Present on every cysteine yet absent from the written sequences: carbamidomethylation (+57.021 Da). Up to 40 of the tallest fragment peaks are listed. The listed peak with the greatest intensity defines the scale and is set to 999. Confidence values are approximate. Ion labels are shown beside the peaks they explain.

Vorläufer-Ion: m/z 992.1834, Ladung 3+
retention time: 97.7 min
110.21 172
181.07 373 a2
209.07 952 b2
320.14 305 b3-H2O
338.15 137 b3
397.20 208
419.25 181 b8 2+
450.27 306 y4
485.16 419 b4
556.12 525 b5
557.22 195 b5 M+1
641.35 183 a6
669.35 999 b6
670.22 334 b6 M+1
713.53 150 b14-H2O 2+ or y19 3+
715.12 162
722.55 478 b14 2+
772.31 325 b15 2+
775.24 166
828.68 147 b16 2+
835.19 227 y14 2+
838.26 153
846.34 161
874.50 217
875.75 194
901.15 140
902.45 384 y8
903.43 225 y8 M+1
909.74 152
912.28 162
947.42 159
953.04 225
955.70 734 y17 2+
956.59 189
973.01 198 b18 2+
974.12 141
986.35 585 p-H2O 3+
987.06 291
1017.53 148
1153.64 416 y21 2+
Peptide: HAEFAIPALDAGIHVLCEKPLE[+14.0157]VSSEK
Confidence: 0.75
Could also be: HAEFAIPALDAGIHVLCEKPLEVSSE[+14.0157]K (0.05); another sequence or form (0.20)
These differ only in where the modification sits.
Precursor neutral mass: 2973.528 Da

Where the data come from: Species listed for the study: Rhizobium sp. Leaf68 and Sphingomonas sp. Leaf257. Proteolysis: trypsin. Peptides were fragmented with HCD and the spectra were recorded on Orbitrap Fusion. Low-resolution MS/MS; allow 0.5 m/z on fragment masses.